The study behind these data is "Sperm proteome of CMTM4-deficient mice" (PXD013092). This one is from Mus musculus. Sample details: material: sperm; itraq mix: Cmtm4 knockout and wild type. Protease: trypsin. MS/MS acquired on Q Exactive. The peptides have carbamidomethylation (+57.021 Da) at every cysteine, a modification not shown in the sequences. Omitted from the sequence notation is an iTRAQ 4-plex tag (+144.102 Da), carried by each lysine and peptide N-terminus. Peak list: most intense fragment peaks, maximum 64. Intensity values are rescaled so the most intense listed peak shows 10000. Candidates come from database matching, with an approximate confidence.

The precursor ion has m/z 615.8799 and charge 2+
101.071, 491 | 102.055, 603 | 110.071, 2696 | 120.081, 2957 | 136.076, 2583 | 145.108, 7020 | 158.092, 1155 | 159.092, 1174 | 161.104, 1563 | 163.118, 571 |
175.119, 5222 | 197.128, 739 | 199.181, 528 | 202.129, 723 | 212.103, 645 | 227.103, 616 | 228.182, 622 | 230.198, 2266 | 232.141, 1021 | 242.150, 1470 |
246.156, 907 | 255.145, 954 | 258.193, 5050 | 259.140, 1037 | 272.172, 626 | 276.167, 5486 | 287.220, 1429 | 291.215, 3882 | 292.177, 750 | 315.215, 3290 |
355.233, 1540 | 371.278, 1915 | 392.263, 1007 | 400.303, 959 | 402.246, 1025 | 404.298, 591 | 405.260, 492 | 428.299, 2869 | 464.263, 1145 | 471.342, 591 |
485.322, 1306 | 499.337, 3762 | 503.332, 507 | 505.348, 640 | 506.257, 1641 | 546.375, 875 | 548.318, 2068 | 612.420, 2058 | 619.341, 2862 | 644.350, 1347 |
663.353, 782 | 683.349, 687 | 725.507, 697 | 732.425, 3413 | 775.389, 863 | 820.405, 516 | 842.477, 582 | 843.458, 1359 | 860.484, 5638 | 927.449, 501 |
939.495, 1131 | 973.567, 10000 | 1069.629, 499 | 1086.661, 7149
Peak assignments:
mz,ion
101.071,Imm-Q
102.055,Imm-E
145.108,tag ion
158.092,y1-NH3+
175.119,y1+
230.198,a1+
242.150,internal IQ
258.193,b1+
259.140,y2-NH3+
276.167,y2+
355.233,internal IQL
371.278,b2+
471.342,a3+
499.337,b3+
506.257,y4+
612.420,b4+
619.341,y5+
725.507,b5+
732.425,y6+
842.477,y7-H2O+
843.458,y7-NH3+
860.484,y7+
973.567,y8+
Candidate sequences: {"IIQLLTETR": 0.99}
Molecular formula: C52[13C]3H99N14[15N]O16
Explained intensity: 54%
From protein: Amyloid-beta A4 precursor protein-binding family A member 3 (Apba3, O88888)
Residues: 539-547
Protein's organism: Mus musculus
Observed mass: 1229.745 Da